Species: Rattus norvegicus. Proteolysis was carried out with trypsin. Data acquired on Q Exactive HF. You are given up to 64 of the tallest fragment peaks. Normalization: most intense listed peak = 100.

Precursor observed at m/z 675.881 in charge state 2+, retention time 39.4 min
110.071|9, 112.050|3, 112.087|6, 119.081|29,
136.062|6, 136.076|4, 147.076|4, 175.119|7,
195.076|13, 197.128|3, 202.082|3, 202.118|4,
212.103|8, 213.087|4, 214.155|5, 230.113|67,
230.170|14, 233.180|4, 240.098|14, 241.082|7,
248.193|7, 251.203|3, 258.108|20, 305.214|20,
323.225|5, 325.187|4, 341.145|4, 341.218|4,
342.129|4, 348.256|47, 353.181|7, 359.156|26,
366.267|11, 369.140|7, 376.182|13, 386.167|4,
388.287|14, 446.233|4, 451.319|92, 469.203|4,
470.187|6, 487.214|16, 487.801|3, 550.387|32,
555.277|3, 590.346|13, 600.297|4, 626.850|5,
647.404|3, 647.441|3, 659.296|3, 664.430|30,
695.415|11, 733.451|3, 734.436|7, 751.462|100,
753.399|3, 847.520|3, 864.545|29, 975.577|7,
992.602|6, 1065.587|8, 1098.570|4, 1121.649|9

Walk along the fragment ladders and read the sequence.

The precursor ion (m/z 675.881, charge 2+) has a neutral mass of 1349.747 Da.

y series, C-terminal residue first, counted from water plus a proton (19.018):
y1 451.319: +432.301 = K(+304.21)
y2 550.387: +99.068 = V
y3 664.430: +114.043 = N
y4 751.462: +87.032 = S
y5 864.545: +113.083 = L/I
y6 992.602: +128.057 = Q
y7 1121.649: +129.047 = E
MH+ minus the last y ion: 229.11 = possibly Q + T (order not shown)

Here is the b series, read from the N-terminus and starting from a proton (1.007):
b2 230.113: +229.106 = possibly Q + T (order not shown)
b3 359.156: +129.043 = E
b4 487.214: +128.058 = Q
b5 600.297: +113.083 = L/I

Together the steps give [229.106]EQLSNVK[+304.2071], with each open stretch written as its mass. Mass does not tell L from I, so L stands for either.

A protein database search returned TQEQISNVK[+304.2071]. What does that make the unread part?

229.106: TQ, 229.106 by calculation
Whole peptide: calculated 1349.748 Da, measured 1349.747.

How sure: confident
Assigned peaks: 202.08 is internal-SN | 202.12 is a2+ | 212.10 is b2-H2O+ | 213.09 is b2-NH3+ | 230.11 is b2+ | 240.10 is internal-QE-H2O | 258.11 is internal-QE | 305.21 is cleaved tag | 341.15 is b3-H2O+ | 342.13 is b3-NH3+ | 359.16 is b3+ | 386.17 is internal-QEQ | 451.32 is y1+ | 469.20 is b4-H2O+ | 470.19 is b4-NH3+ | 487.21 is b4+ | 487.80 is y6-H2O++ | 550.39 is y2+ | 600.30 is b5+ | 647.40 is y3-NH3+ | 664.43 is y3+ | 733.45 is y4-H2O+ | 734.44 is y4-NH3+ | 751.46 is y4+ | 847.52 is y5-NH3+ | 864.55 is y5+ | 975.58 is y6-NH3+ | 992.60 is y6+ | 1121.65 is y7+